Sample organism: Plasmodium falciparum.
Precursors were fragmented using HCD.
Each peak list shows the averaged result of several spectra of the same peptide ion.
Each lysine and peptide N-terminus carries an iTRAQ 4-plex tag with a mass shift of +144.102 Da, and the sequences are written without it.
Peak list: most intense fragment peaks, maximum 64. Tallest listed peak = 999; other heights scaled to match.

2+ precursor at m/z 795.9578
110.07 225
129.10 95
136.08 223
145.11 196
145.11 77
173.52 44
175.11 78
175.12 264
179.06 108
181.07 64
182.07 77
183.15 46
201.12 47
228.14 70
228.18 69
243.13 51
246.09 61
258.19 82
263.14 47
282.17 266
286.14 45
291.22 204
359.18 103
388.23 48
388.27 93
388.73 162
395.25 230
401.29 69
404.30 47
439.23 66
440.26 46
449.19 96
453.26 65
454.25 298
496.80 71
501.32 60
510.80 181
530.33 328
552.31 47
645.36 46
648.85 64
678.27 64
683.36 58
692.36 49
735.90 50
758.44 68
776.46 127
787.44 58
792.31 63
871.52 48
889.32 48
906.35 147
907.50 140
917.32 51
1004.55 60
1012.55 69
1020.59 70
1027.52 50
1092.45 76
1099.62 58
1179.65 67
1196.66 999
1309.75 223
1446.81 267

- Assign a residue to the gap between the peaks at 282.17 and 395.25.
  Peak-to-peak difference 113.08; matches leucine or isoleucine (L/I), residue mass 113.08.

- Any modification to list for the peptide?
  The answer is no.

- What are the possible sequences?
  {"HLPNNLLDELLR": 0.99}

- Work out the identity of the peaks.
  110.07 is imm. H, 145.11 is tag ion, 175.12 is y1, 282.17 is b1, 395.25 is b2, 401.29 is y3, 439.23 is internal-LPNN, 530.33 is y4, 552.31 is internal-PNNLL, 645.36 is y5, 758.44 is y6, 787.44 is parent-NH3 2+, 871.52 is y7, 1099.62 is y9, 1179.65 is y10-NH3, 1196.66 is y10, 1309.75 is y11

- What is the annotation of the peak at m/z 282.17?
  At m/z 282.17: b1, corresponding to the first residue (H), charge 1+.